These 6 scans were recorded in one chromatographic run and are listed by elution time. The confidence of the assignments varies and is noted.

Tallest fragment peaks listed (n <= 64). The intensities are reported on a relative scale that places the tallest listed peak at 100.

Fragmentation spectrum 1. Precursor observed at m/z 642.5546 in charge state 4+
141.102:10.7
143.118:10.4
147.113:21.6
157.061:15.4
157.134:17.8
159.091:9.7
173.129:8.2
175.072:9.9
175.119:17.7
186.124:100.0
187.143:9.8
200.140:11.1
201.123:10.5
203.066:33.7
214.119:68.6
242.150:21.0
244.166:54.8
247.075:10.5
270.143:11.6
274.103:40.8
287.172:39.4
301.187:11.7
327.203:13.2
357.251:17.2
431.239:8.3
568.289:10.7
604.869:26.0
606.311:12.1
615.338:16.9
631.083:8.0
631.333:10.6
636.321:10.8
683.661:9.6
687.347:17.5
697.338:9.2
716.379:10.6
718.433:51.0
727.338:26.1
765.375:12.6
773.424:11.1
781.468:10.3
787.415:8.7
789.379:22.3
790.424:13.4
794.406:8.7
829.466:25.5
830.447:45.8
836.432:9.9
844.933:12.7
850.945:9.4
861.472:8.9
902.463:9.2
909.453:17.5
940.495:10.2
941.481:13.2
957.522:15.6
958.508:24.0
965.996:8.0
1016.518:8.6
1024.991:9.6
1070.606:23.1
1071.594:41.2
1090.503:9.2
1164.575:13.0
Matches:
1) SDAIMDMMKEHLSTDAGKEVTEK at M+1, 90%
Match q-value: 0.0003; Protein match: Sterol carrier protein 2 (SCP2, Q9FMN0); Observed mass: 2566.189 Da (M+1 peak)
Labelled peaks:
141.102:10.7 ?
143.118:10.4 ?
147.113:21.6 y1
157.061:15.4 ?
157.134:17.8 ?
159.091:9.7 ?
173.129:8.2 ?
175.072:9.9 a2
175.119:17.7 ?
186.124:100.0 ?
187.143:9.8 ?
200.140:11.1 ?
201.123:10.5 ?
203.066:33.7 b2
214.119:68.6 ?
242.150:21.0 ?
244.166:54.8 ?
247.075:10.5 ?
270.143:11.6 ?
274.103:40.8 b3
287.172:39.4 ?
301.187:11.7 ?
327.203:13.2 ?
357.251:17.2 ?
431.239:8.3 y8++
568.289:10.7 ?
604.869:26.0 ?
606.311:12.1 ?
615.338:16.9 ?
631.083:8.0 ?
631.333:10.6 ?
636.321:10.8 ?
683.661:9.6 y18+++
687.347:17.5 ?
697.338:9.2 ?
716.379:10.6 y6-NH3
718.433:51.0 ?
727.338:26.1 y19+++
765.375:12.6 ?
773.424:11.1 ?
781.468:10.3 ?
787.415:8.7 ?
789.379:22.3 ?
790.424:13.4 y7
794.406:8.7 ?
829.466:25.5 ?
830.447:45.8 ?
836.432:9.9 y15++
844.933:12.7 ?
850.945:9.4 ?
861.472:8.9 y8
902.463:9.2 ?
909.453:17.5 ?
940.495:10.2 ?
941.481:13.2 ?
957.522:15.6 ?
958.508:24.0 ?
965.996:8.0 ?
1016.518:8.6 ?
1024.991:9.6 y18++
1070.606:23.1 ?
1071.594:41.2 ?
1090.503:9.2 y19++
1164.575:13.0 y11

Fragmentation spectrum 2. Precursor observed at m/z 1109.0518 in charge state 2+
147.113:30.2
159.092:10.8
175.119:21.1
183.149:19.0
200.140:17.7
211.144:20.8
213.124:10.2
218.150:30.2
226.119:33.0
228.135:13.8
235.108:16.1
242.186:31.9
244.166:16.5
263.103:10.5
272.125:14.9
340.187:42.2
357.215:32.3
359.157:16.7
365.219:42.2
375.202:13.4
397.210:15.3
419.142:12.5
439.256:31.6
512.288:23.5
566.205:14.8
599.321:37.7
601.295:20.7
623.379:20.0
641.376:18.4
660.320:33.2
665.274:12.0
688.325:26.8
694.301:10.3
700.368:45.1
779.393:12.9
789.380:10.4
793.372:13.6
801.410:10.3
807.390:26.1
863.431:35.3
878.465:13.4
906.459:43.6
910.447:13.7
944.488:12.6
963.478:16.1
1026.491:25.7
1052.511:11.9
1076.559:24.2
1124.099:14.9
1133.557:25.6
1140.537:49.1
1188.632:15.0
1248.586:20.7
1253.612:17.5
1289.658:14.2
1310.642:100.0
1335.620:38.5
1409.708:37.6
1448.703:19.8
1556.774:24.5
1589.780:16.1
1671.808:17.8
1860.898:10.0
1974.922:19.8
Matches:
1) LKDSTDFVGINYYTSFFAK at M+1, 99%
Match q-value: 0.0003; Observed mass: 2216.089 Da (M+1 peak)
Labelled peaks:
147.113:30.2 y1
159.092:10.8 ?
175.119:21.1 ?
183.149:19.0 ?
200.140:17.7 y2-H2O
211.144:20.8 ?
213.124:10.2 ?
218.150:30.2 y2
226.119:33.0 ?
228.135:13.8 int. IN
235.108:16.1 int. SF
242.186:31.9 b2
244.166:16.5 ?
263.103:10.5 int. DF
272.125:14.9 ?
340.187:42.2 b3-NH3
357.215:32.3 b3
359.157:16.7 ?
365.219:42.2 y3
375.202:13.4 ?
397.210:15.3 ?
419.142:12.5 int. DSTD
439.256:31.6 ?
512.288:23.5 y4
566.205:14.8 ?
599.321:37.7 y5
601.295:20.7 ?
623.379:20.0 ?
641.376:18.4 ?
660.320:33.2 b6
665.274:12.0 ?
688.325:26.8 ?
694.301:10.3 ?
700.368:45.1 y6
779.393:12.9 a7
789.380:10.4 b7-H2O
793.372:13.6 ?
801.410:10.3 ?
807.390:26.1 b7
863.431:35.3 y7
878.465:13.4 a8
906.459:43.6 b8
910.447:13.7 ?
944.488:12.6 ?
963.478:16.1 b9
1026.491:25.7 y8
1052.511:11.9 ?
1076.559:24.2 b10
1124.099:14.9 ?
1133.557:25.6 ?
1140.537:49.1 y9
1188.632:15.0 ?
1248.586:20.7 ?
1253.612:17.5 y10
1289.658:14.2 ?
1310.642:100.0 y11
1335.620:38.5 ?
1409.708:37.6 y12
1448.703:19.8 ?
1556.774:24.5 y13
1589.780:16.1 ?
1671.808:17.8 y14
1860.898:10.0 ?
1974.922:19.8 y17

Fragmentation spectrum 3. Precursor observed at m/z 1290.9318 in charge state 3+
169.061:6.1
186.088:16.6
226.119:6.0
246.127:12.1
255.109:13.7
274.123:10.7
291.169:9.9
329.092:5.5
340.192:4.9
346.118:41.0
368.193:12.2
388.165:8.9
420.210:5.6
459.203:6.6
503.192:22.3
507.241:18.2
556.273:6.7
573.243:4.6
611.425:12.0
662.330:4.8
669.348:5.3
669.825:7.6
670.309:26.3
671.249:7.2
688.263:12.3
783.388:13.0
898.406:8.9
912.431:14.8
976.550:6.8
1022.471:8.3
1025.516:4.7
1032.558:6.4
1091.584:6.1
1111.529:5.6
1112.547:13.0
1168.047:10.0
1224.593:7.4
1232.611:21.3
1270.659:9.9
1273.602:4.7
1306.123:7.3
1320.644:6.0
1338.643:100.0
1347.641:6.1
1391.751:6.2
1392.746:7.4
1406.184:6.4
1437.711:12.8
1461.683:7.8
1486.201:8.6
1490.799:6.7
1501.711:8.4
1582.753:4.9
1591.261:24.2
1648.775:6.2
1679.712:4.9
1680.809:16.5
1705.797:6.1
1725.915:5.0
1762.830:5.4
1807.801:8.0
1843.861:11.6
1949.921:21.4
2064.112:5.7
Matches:
1) GQC[Carbamidomethyl]LNDPIC[Carbamidomethyl]SLYINRN[Deamidated]GPDGWVPESIEIYSEGSK at M+2, 80%
2) GQC[Carbamidomethyl]LNDPIC[Carbamidomethyl]SLYIN[Deamidated]RNGPDGWVPESIEIYSEGSK at M+2, 10%
Observed mass: 3869.774 Da (M+2 peak)
Labelled peaks under the best match:
169.061:6.1 b2-NH3
186.088:16.6 b2
226.119:6.0 ?
246.127:12.1 int. C[Carbamidomethyl]L-CO
255.109:13.7 ?
274.123:10.7 int. C[Carbamidomethyl]L
291.169:9.9 y3
329.092:5.5 b3-NH3
340.192:4.9 ?
346.118:41.0 b3
368.193:12.2 ?
388.165:8.9 int. C[Carbamidomethyl]LN
420.210:5.6 y4
459.203:6.6 b4
503.192:22.3 int. C[Carbamidomethyl]LND
507.241:18.2 y5
556.273:6.7 ?
573.243:4.6 b5
611.425:12.0 ?
662.330:4.8 ?
669.348:5.3 int. PESIEI
669.825:7.6 y12++
670.309:26.3 y6
671.249:7.2 b6-NH3
688.263:12.3 ?
783.388:13.0 y7
898.406:8.9 b8
912.431:14.8 y8
976.550:6.8 ?
1022.471:8.3 ?
1025.516:4.7 y9
1032.558:6.4 ?
1091.584:6.1 ?
1111.529:5.6 ?
1112.547:13.0 y10
1168.047:10.0 y21++
1224.593:7.4 y22++
1232.611:21.3 ?
1270.659:9.9 ?
1273.602:4.7 ?
1306.123:7.3 y23++
1320.644:6.0 y12-H2O
1338.643:100.0 y12
1347.641:6.1 ?
1391.751:6.2 ?
1392.746:7.4 ?
1406.184:6.4 y25++
1437.711:12.8 y13
1461.683:7.8 ?
1486.201:8.6 y26++
1490.799:6.7 ?
1501.711:8.4 ?
1582.753:4.9 y28-NH3++
1591.261:24.2 y28++
1648.775:6.2 ?
1679.712:4.9 ?
1680.809:16.5 y15
1705.797:6.1 y30++
1725.915:5.0 ?
1762.830:5.4 ?
1807.801:8.0 ?
1843.861:11.6 ?
1949.921:21.4 y18
2064.112:5.7 ?

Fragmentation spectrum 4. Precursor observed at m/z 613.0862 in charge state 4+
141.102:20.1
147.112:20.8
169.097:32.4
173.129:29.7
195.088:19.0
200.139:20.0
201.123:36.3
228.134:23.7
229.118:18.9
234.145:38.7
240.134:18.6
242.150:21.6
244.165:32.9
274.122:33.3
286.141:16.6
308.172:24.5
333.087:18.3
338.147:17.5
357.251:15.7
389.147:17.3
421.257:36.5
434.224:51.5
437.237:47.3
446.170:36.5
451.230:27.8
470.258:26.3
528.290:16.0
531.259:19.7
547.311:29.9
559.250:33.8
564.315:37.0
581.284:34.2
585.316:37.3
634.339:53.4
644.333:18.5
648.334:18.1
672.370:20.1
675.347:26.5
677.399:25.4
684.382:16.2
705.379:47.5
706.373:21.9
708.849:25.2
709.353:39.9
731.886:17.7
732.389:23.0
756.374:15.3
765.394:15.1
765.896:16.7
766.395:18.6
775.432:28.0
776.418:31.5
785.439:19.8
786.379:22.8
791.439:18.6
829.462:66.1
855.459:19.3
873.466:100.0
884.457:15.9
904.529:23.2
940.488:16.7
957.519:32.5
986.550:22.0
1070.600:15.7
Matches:
1) IC[Carbamidomethyl]DGILNLLEAHLIPAASLAESK at M+1, 90%
Observed mass: 2448.316 Da (M+1 peak)
Labelled peaks:
141.102:20.1 ?
147.112:20.8 y1
169.097:32.4 ?
173.129:29.7 ?
195.088:19.0 ?
200.139:20.0 ?
201.123:36.3 ?
228.134:23.7 ?
229.118:18.9 ?
234.145:38.7 y2
240.134:18.6 int. PAA
242.150:21.6 ?
244.165:32.9 ?
274.122:33.3 b2
286.141:16.6 int. DGI
308.172:24.5 ?
333.087:18.3 int. C[Carbamidomethyl]DG
338.147:17.5 int. EAH
357.251:15.7 ?
389.147:17.3 b3
421.257:36.5 ?
434.224:51.5 y4
437.237:47.3 y9++
446.170:36.5 b4
451.230:27.8 int. LEAH
470.258:26.3 int. NLLE
528.290:16.0 ?
531.259:19.7 a5
547.311:29.9 y5
559.250:33.8 b5
564.315:37.0 ?
581.284:34.2 ?
585.316:37.3 ?
634.339:53.4 y6
644.333:18.5 ?
648.334:18.1 ?
672.370:20.1 ?
675.347:26.5 b12++
677.399:25.4 ?
684.382:16.2 ?
705.379:47.5 y7
706.373:21.9 ?
708.849:25.2 ?
709.353:39.9 ?
731.886:17.7 b13++
732.389:23.0 b13++ M+1
756.374:15.3 ?
765.394:15.1 ?
765.896:16.7 ?
766.395:18.6 ?
775.432:28.0 y15++
776.418:31.5 y8
785.439:19.8 ?
786.379:22.8 b7
791.439:18.6 ?
829.462:66.1 ?
855.459:19.3 y9-H2O
873.466:100.0 y9
884.457:15.9 ?
904.529:23.2 ?
940.488:16.7 ?
957.519:32.5 ?
986.550:22.0 y10
1070.600:15.7 ?

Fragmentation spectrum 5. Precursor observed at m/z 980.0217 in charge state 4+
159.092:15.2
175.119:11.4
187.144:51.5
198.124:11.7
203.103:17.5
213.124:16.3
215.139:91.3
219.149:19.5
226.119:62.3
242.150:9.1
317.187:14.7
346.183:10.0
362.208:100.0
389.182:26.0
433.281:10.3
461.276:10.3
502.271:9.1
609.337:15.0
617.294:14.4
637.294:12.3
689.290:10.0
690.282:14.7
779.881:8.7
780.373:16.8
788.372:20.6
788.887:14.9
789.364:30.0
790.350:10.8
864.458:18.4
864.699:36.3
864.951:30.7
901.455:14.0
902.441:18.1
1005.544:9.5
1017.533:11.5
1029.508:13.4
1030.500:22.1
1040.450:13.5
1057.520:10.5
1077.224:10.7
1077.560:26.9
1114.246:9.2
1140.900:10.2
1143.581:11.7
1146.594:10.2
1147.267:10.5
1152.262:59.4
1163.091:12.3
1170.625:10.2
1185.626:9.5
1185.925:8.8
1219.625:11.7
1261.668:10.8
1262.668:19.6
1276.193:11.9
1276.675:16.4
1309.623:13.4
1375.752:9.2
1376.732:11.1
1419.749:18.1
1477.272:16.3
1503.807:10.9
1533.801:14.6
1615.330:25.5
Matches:
1) TLFVPQYLDSSLLIFIRQGEATLGVIC[Carbamidomethyl]KDEFGER at M+2, 90%
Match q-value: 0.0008; Observed mass: 3916.058 Da (M+2 peak)
Labelled peaks:
159.092:15.2 ?
175.119:11.4 y1
187.144:51.5 a2
198.124:11.7 int. PQ-CO
203.103:17.5 ?
213.124:16.3 ?
215.139:91.3 b2
219.149:19.5 ?
226.119:62.3 int. PQ
242.150:9.1 ?
317.187:14.7 ?
346.183:10.0 ?
362.208:100.0 b3
389.182:26.0 int. PQY
433.281:10.3 a4
461.276:10.3 b4
502.271:9.1 ?
609.337:15.0 ?
617.294:14.4 int. PQYLD
637.294:12.3 y5
689.290:10.0 ?
690.282:14.7 ?
779.881:8.7 ?
780.373:16.8 ?
788.372:20.6 ?
788.887:14.9 y14-H2O++
789.364:30.0 ?
790.350:10.8 ?
864.458:18.4 ?
864.699:36.3 ?
864.951:30.7 ?
901.455:14.0 ?
902.441:18.1 ?
1005.544:9.5 ?
1017.533:11.5 ?
1029.508:13.4 ?
1030.500:22.1 ?
1040.450:13.5 y8
1057.520:10.5 ?
1077.224:10.7 y28+++
1077.560:26.9 b9
1114.246:9.2 ?
1140.900:10.2 ?
1143.581:11.7 ?
1146.594:10.2 b10-H2O
1147.267:10.5 ?
1152.262:59.4 y30+++
1163.091:12.3 y20++
1170.625:10.2 ?
1185.626:9.5 b31+++
1185.925:8.8 ?
1219.625:11.7 y21++
1261.668:10.8 ?
1262.668:19.6 ?
1276.193:11.9 ?
1276.675:16.4 ?
1309.623:13.4 y11
1375.752:9.2 ?
1376.732:11.1 ?
1419.749:18.1 y25++
1477.272:16.3 y26++
1503.807:10.9 ?
1533.801:14.6 y27++
1615.330:25.5 y28++

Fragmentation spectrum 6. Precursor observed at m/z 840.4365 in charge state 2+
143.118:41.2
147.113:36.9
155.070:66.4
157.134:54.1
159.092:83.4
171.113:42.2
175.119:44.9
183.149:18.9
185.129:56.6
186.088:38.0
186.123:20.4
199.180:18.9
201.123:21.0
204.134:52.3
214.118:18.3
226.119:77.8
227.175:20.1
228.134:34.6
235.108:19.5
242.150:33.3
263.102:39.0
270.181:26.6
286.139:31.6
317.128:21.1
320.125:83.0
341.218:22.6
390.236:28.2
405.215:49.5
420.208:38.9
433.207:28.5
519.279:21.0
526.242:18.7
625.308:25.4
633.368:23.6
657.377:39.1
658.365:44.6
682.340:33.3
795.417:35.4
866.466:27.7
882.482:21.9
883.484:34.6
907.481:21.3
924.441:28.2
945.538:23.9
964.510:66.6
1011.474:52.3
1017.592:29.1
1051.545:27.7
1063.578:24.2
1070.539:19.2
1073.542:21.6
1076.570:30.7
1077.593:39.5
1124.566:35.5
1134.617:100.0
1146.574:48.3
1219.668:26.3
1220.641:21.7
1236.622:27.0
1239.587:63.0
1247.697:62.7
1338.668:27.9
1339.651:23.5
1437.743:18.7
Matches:
1) IGVAVDLSEESSFAVR at M+1, 99%
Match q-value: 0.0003; Observed mass: 1678.858 Da (M+1 peak)
Labelled peaks:
143.118:41.2 a2
147.113:36.9 ?
155.070:66.4 ?
157.134:54.1 ?
159.092:83.4 ?
171.113:42.2 b2
175.119:44.9 y1
183.149:18.9 ?
185.129:56.6 ?
186.088:38.0 ?
186.123:20.4 ?
199.180:18.9 ?
201.123:21.0 ?
204.134:52.3 ?
214.118:18.3 ?
226.119:77.8 ?
227.175:20.1 ?
228.134:34.6 ?
235.108:19.5 ?
242.150:33.3 ?
263.102:39.0 ?
270.181:26.6 b3
286.139:31.6 ?
317.128:21.1 ?
320.125:83.0 ?
341.218:22.6 b4
390.236:28.2 ?
405.215:49.5 ?
420.208:38.9 ?
433.207:28.5 ?
519.279:21.0 ?
526.242:18.7 ?
625.308:25.4 ?
633.368:23.6 ?
657.377:39.1 ?
658.365:44.6 ?
682.340:33.3 ?
795.417:35.4 ?
866.466:27.7 b9-H2O
882.482:21.9 ?
883.484:34.6 ?
907.481:21.3 ?
924.441:28.2 y8
945.538:23.9 ?
964.510:66.6 ?
1011.474:52.3 y9
1017.592:29.1 ?
1051.545:27.7 ?
1063.578:24.2 ?
1070.539:19.2 ?
1073.542:21.6 ?
1076.570:30.7 ?
1077.593:39.5 ?
1124.566:35.5 y10
1134.617:100.0 ?
1146.574:48.3 ?
1219.668:26.3 ?
1220.641:21.7 ?
1236.622:27.0 ?
1239.587:63.0 y11
1247.697:62.7 ?
1338.668:27.9 ?
1339.651:23.5 ?
1437.743:18.7 ?

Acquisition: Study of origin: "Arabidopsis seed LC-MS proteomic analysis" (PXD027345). The origin of the sample is Arabidopsis thaliana. The study follows total protein levels in Arabidopsis seeds at five physiological stages of germination: dry seed and 6, 26, 48 and 72 hours after imbibition, each in three biological replicates. The proteome was compared with total and polysome-associated mRNA from the same extracts to test whether changes in polysome association precede changes in protein abundance. Recorded for this sample: strain: Columbia-0; material: germinating seeds; genotype: wild type; extract: total protein, chloroform/methanol precipitation, tryptic digest. Enzyme used for proteolysis: trypsin. The instrument in this experiment was Q Exactive HF; ions were fragmented by HCD.